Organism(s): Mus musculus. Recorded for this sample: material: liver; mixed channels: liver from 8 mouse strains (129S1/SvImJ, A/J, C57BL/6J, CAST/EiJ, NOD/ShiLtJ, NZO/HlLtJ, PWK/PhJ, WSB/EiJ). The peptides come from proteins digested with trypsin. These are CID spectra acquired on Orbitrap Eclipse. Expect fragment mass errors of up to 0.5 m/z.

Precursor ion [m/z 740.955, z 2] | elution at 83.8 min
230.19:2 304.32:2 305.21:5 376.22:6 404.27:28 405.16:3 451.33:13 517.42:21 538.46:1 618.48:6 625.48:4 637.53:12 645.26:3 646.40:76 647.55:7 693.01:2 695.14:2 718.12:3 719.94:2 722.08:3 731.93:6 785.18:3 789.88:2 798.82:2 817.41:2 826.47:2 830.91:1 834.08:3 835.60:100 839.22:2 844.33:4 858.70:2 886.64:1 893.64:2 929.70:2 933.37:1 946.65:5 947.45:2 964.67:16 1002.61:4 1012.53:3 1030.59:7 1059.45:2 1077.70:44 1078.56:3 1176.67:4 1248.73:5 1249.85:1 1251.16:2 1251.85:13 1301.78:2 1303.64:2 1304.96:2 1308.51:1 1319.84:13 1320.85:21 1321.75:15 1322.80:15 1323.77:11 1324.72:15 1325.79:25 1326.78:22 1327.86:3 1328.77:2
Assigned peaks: 376.22 is a1; 404.27 is b1; 405.16 is b1 M+1; 451.33 is y1; 517.42 is b2; 618.48 is a3; 637.53 is y2; 646.40 is b3; 647.55 is b3 M+1; 731.93 is precursor-H2O²⁺; 835.60 is y4; 946.65 is y5-H2O; 964.67 is y5; 1002.61 is a6; 1012.53 is b6-H2O; 1030.59 is b6; 1077.70 is y6; 1078.56 is y6 M+1
Leading candidate: [TMTpro]-VLEPTWK[TMTpro]
Est. probability: 0.98
Chemical formula: C58[13C]14H115N11[15N]4O17; Explained intensity: 60%; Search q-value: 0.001; Observed mass: 1479.895 Da; Residues the ladder does not order: P4-T5